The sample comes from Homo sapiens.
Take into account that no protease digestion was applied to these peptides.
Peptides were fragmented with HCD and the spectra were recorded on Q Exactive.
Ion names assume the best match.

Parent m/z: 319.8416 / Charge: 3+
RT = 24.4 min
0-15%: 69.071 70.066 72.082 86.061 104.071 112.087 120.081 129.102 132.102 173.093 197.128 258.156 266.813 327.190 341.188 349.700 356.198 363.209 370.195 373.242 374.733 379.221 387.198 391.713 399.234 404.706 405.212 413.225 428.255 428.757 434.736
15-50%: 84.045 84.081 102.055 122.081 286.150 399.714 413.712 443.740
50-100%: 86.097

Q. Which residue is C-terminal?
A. Leucine or isoleucine, i.e. L/I.

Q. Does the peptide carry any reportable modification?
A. Nope.

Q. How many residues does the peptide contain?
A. It has 8 residues.

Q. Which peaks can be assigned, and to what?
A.
- y1, 132.102
- y6++, 379.221
- y7++, 443.740
- b6++, 370.195
- b7++, 413.712
- y7-H2O++, 434.736
- b7-H2O++, 404.706
- a2, 173.093
- internal ER-CO, 258.156
- internal ER, 286.150
- imm(P), 70.066
- imm(E-H2O), 84.045
- imm(L/I), 86.097
- imm(E), 102.055
- imm(R-NH3), 112.087

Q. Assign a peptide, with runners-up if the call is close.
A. AERPRESL - 0.99

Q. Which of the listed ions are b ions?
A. b6 and b7.

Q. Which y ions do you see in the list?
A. y1, y6 and y7.